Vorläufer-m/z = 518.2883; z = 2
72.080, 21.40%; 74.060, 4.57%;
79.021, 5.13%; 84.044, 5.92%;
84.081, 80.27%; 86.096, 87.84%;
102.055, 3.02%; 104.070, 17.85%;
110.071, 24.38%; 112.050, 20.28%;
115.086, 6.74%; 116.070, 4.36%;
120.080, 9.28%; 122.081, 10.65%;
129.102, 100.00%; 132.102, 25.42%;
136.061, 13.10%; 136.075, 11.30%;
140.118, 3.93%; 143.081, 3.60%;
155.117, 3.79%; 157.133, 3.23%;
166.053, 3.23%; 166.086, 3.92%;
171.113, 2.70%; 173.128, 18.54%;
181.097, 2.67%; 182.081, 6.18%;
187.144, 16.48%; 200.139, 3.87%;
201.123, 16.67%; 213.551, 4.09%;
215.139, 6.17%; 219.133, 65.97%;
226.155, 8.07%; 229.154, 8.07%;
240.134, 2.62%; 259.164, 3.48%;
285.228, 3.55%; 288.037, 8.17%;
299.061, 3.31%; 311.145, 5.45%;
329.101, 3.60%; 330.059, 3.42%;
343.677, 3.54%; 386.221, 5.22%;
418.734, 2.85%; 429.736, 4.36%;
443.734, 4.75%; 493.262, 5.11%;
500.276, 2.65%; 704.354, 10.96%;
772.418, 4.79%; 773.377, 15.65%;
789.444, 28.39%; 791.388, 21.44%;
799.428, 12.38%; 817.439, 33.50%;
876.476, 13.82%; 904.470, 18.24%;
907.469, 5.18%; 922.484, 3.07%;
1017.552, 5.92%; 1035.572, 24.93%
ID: KTKDSGSISL (fairly high, 90%)
PTMs: none
Elemental formula: C43H78N12O17
Cleavages seen: 4 of 9
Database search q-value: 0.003
Protein match: STE20-like serine/threonine-protein kinase (SLK, Q9H2G2)
Position in protein: 773-782
Organism: Homo sapiens
Stretches of unproven order: T2-S7
Annotated peaks:
mz,ion
132.102,y1
219.133,y2
907.469,y9
704.354,b7
817.439,b8
904.470,b9
201.123,y2-H2O
343.677,b7-H2O(2+)
799.428,b8-H2O
443.734,b9-H2O(2+)
789.444,a8
876.476,a9
74.060,imm T
84.081,imm K-NH3
86.096,imm L/I

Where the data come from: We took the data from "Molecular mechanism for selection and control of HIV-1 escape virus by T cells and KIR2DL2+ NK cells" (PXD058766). The study covers Homo sapiens and Human immunodeficiency virus 1. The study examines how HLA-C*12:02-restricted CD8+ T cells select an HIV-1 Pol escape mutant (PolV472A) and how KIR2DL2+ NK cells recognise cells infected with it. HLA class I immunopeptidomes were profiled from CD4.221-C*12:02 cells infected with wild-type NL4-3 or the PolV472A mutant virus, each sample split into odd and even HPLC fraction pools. The peptides were analyzed without enzymatic digestion. The instrument in this experiment was Q Exactive HF.